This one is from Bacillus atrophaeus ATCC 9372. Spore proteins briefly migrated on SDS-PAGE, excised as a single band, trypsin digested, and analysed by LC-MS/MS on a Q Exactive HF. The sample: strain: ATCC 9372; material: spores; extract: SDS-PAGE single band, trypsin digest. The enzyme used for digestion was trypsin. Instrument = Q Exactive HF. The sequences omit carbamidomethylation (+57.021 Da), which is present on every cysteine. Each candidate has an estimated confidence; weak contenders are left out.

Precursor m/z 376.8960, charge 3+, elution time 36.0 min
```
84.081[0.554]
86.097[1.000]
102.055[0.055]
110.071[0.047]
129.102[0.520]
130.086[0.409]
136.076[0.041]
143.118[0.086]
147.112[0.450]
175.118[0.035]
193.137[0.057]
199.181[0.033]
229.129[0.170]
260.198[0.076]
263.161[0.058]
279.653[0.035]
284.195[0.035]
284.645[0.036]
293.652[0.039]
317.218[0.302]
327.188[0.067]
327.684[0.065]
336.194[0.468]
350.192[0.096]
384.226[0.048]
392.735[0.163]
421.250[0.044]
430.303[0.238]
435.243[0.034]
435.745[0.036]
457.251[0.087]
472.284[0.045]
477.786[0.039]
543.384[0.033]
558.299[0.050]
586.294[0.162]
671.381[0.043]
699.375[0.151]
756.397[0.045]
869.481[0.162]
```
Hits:
1. GKRDELLGLK [99%]
Elemental formula: C49H89N15O15; Bonds covered: 7 of 9; Protein match: DNA-directed RNA polymerase subunit beta' (rpoC, A0ABM5M3F4); Protein positions: 1153-1162; Observed mass: 1127.666 Da; Residues the ladder does not order: G1-K2, R3-D4
Labelled peaks:
86.097: immonium L/I
84.081: immonium K-NH3
129.102: y1-H2O+
147.112: y1+
130.086: y1-NH3+
317.218: y3+
430.303: y4+
229.129: b4++
586.294: b5+
869.481: b8+
699.375: b6+
350.192: b6++
457.251: b4+
260.198: y2+
102.055: immonium E
558.299: a5+
472.284: y8++
671.381: a6+
293.652: b5++
284.645: b5-H2O++
435.745: b8++ 13C
284.195: internal-LLG
435.243: b8++
543.384: y5+